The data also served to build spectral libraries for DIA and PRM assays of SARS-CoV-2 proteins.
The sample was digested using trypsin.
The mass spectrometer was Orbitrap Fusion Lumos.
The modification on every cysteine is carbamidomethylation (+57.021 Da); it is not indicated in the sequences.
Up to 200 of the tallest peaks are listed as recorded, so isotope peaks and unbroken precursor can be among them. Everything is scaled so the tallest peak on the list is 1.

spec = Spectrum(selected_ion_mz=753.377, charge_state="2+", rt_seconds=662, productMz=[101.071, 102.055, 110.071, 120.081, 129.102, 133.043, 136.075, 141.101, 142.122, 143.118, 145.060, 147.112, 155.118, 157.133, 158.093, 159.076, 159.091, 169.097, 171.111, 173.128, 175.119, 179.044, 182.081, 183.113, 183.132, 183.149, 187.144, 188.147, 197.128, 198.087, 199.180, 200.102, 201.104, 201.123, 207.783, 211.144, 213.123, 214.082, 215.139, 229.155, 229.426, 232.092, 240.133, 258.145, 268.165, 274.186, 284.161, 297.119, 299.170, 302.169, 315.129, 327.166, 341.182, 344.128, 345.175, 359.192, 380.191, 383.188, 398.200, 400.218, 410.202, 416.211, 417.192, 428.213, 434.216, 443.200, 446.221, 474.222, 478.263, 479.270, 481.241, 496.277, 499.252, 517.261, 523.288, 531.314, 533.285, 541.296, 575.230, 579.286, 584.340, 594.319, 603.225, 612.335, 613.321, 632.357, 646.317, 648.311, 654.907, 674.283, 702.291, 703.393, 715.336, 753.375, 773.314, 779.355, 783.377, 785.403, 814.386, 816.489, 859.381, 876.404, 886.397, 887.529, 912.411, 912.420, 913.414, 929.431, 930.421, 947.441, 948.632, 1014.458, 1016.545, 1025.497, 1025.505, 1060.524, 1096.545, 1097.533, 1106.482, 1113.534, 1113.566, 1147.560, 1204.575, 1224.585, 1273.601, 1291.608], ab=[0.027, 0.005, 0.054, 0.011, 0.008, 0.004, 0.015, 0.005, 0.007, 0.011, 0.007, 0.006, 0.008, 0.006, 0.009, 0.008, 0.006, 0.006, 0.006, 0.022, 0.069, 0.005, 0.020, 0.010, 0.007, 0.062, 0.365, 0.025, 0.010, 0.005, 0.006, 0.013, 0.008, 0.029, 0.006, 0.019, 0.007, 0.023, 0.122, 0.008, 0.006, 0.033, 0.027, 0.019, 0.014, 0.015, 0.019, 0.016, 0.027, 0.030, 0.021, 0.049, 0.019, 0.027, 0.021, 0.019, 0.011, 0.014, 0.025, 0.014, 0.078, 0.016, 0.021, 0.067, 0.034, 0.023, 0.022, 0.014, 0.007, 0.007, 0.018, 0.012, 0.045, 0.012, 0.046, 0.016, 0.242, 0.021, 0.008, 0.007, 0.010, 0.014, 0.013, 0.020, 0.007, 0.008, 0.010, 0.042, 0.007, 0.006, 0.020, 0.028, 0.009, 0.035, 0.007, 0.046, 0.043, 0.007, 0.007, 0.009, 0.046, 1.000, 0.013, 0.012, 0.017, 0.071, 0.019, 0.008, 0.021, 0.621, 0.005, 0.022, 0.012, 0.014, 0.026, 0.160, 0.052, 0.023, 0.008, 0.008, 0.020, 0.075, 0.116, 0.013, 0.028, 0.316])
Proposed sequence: TLSGSIAPMDVCVR [firm]
Bond coverage: 12 of 13
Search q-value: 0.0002
Measured neutral mass: 1504.739 Da
Marked peaks: C(cam) immonium at 133.043; int. AP-CO at 141.101; int. SG at 145.060; y1-NH3+ at 158.093; int. AP at 169.097; int. LS-CO at 173.128; y1+ at 175.119; int. LS-H2O at 183.113; a2+ at 187.144; a2+ iso1 at 188.147; b2-H2O+ at 197.128; int. LS at 201.123; int. SGS-H2O at 214.082; b2+ at 215.139; int. SGS at 232.092; int. LSG-H2O at 240.133; int. LSG at 258.145; y2+ at 274.186; b3-H2O+ at 284.161; b3+ at 302.169; b4-H2O+ at 341.182; int. PMD at 344.128; int. LSGS at 345.175; b4+ at 359.192; y3-NH3+ at 417.192; b5-H2O+ at 428.213; y3+ at 434.216; b5+ at 446.221; y8++ at 474.222; y4+ at 533.285; b6-H2O+ at 541.296; int. PMDVC at 603.225; b7-H2O+ at 612.335; y12++ at 646.317; y5+ at 648.311; int. PMDVCV at 702.291; parent++ at 753.375; y6+ at 779.355; y7-NH3+ at 859.381; y7+ at 876.404; y8-H2O+ at 929.431; y8-NH3+ at 930.421; y8+ at 947.441; y9+ at 1060.524; y10+ at 1147.560; y11+ at 1204.575; y12-H2O+ at 1273.601; y12+ at 1291.608